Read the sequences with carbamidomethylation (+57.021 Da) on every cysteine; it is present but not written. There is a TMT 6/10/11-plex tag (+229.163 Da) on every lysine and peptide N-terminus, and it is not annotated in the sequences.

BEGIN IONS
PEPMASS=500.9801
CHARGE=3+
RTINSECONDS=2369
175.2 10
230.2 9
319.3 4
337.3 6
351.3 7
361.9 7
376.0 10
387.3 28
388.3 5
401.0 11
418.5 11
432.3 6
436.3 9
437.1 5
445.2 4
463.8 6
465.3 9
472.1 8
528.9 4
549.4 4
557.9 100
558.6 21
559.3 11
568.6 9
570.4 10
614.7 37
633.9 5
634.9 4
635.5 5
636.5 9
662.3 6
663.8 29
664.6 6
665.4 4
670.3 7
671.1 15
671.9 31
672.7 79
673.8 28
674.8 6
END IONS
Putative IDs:
* NKVAQDLVR (0.95)
Modifications: only the fixed ones; Calculated monoisotopic mass: 1499.9190 Da; Mass error: -0.3 ppm; Matched intensity: 41%; Cleavages seen: 4 of 8; Residues the ladder does not order: N1-A4, Q5-D6
Assignments:
175.2: y1
387.3: y3
436.3: b4 2+
557.9: b6 2+
614.7: b7 2+
663.8: b8 2+
570.4: y8-H2O 2+
401.0: y7 2+ or b3 2+
388.3: y3 13C

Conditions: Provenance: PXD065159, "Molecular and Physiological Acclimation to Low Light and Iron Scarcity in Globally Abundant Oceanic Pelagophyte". Source organism: Pelagomonas calceolata. Experimental condition: strain: CCMP1756; material: cells; medium: Aquil synthetic seawater; mixed conditions: iron replete, deplete and resupply at high and low light, day and night, plus pooled reference; fraction: 3. The proteins were cleaved with trypsin. Recorded with CID fragmentation (instrument: LTQ Orbitrap Velos). Expect fragment mass errors of up to 0.5 m/z.